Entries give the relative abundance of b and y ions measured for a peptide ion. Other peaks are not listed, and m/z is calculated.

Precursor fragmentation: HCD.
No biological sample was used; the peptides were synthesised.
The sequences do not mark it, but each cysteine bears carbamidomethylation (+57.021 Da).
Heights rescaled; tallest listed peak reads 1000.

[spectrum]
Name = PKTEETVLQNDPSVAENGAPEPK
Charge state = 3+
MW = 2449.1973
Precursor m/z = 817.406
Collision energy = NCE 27
peak_mz | rel. int. | assignment
--- | --- | ---
1552.724 | 20 | y_15
1538.770 | 20 | b_14
1439.701 | 30 | b_13
1424.665 | 140 | y_14
1310.622 | 110 | y_13
1255.616 | 520 | b_11
1195.595 | 990 | y_12
1140.589 | 110 | b_10
1104.027 | 20 | b_21^2+
1098.543 | 240 | y_11
1026.547 | 210 | b_9
1011.511 | 280 | y_10
990.979 | 20 | b_19^2+
955.461 | 30 | b_18^2+
912.442 | 1000 | y_9
898.488 | 490 | b_8
869.928 | 30 | b_16^2+
841.405 | 430 | y_8
833.408 | 40 | y_16^2+
805.407 | 30 | b_15^2+
785.404 | 550 | b_7
776.866 | 60 | y_15^2+
769.888 | 30 | b_14^2+
720.354 | 70 | b_13^2+
712.836 | 10 | y_14^2+
712.362 | 370 | y_7
686.336 | 150 | b_6
676.838 | 20 | b_12^2+
655.815 | 40 | y_13^2+
628.312 | 570 | b_11^2+
598.301 | 930 | y_12^2+
585.288 | 130 | b_5
570.798 | 50 | b_10^2+
541.298 | 70 | y_5
513.777 | 70 | b_9^2+
506.259 | 20 | y_10^2+
470.261 | 490 | y_4
456.725 | 20 | y_9^2+
456.245 | 50 | b_4
449.748 | 30 | b_8^2+
393.206 | 20 | b_7^2+
373.208 | 10 | y_3
327.203 | 40 | b_3
244.166 | 490 | y_2
226.155 | 180 | b_2
147.113 | 20 | y_1

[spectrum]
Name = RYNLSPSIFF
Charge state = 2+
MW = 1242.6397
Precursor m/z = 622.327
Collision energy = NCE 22
peak_mz | rel. int. | assignment
--- | --- | ---
1078.568 | 150 | b_9
931.500 | 1000 | b_8
818.416 | 120 | b_7
697.356 | 30 | y_6
634.331 | 190 | b_5
610.324 | 130 | y_5
547.299 | 70 | b_4
539.788 | 210 | b_9^2+
466.253 | 110 | b_8^2+
426.239 | 20 | y_3
409.711 | 30 | b_7^2+
313.155 | 740 | y_2
166.086 | 150 | y_1

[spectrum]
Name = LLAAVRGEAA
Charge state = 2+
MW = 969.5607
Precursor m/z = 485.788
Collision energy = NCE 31
peak_mz | rel. int. | assignment
--- | --- | ---
857.484 | 130 | y_9
810.483 | 20 | b_8
744.400 | 1000 | y_8
673.363 | 210 | y_7
602.326 | 80 | y_6
503.257 | 20 | y_5
298.213 | 30 | b_3
227.175 | 170 | b_2
161.092 | 40 | y_2

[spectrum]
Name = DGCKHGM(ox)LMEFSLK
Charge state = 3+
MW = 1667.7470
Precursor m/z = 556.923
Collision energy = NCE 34
peak_mz | rel. int. | assignment
--- | --- | ---
1071.521 | 20 | y_9
867.464 | 60 | y_7
777.367 | 40 | y_13^2+
754.380 | 130 | y_6
668.841 | 40 | y_11^2+
661.770 | 30 | b_11^2+
655.262 | 50 | b_6
623.340 | 190 | y_5
604.794 | 60 | y_10^2+
588.236 | 110 | b_10^2+
536.264 | 140 | y_9^2+
523.714 | 60 | b_9^2+
494.297 | 180 | y_4
458.194 | 50 | b_8^2+
401.652 | 100 | b_7^2+
347.229 | 170 | y_3
333.086 | 60 | b_3
328.134 | 160 | b_6^2+
299.624 | 70 | b_5^2+
260.197 | 320 | y_2
173.056 | 190 | b_2
147.113 | 1000 | y_1